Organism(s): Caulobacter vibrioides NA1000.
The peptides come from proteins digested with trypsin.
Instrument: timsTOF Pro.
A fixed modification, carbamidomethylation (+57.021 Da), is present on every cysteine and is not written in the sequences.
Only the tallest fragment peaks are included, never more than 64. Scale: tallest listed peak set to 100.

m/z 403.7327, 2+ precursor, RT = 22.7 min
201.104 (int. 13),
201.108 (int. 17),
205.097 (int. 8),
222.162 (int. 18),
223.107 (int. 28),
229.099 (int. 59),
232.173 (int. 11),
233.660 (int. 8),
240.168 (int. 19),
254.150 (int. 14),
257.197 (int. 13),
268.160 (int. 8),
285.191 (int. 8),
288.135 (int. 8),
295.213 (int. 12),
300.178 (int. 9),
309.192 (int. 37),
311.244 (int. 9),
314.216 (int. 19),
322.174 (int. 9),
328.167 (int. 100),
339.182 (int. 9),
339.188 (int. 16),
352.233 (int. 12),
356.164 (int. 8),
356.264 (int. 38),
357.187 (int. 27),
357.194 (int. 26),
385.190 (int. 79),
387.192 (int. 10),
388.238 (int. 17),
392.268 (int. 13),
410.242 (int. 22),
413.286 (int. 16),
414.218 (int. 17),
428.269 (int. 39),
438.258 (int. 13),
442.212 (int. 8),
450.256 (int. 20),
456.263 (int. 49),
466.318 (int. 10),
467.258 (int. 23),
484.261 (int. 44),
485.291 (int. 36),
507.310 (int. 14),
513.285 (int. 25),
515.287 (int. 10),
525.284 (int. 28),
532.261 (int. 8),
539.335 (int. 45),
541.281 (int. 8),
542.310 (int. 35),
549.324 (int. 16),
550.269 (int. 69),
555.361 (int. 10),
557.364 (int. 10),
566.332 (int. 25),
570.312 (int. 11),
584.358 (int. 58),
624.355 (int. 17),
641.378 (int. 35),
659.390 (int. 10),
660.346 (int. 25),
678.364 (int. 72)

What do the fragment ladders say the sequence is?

From precursor m/z 403.7327 and charge 2+, the neutral mass comes to 805.451 Da.

y series, read from the C-terminus, beginning at water plus a proton (19.018):
y2 223.107: +204.089 = a gap that fits F + G (order open)
y3 322.174: +99.067 = V
y5 550.269: +228.095 = a gap that fits D + L/I, or E + V, or M + P, or N + N (order open)
y6 678.364: +128.095 = K
The last y ion falls 128.09 short of MH+, which corresponds to K

The b ladder begins at 1.007 (a proton) and is read from the N-terminus:
b2 257.197: +256.190 = perhaps K + K
b4 485.291: +228.094 = a gap that fits D + L/I, or E + V, or M + P, or N + N (order open)
b5 584.358: +99.067 = V
b6 641.378: +57.020 = G
Gap between the last b ion and the whole peptide (MH+, less water): 147.07 = F

Putting the steps together: KK[228.094 Da]VGF. This is not a full sequence.

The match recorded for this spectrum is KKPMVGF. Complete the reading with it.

228.094 = PM (calculated 228.093)
Whole peptide: calculated 805.452 Da, measured 805.451.

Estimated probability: 95%
Fragment assignments: int(PMV) (328.167); int(PMVG) (385.190); y6 (678.364); y5 (550.269); b5 (584.358); int(KPMV) (456.263); b4 (485.291); b6 (641.378); y2 (223.107); int(KPM) (357.194); b2-NH3 (240.168); b6-NH3 (624.355); b2 (257.197); y3 (322.174); int(MVG) (288.135); y2-H2O (205.097)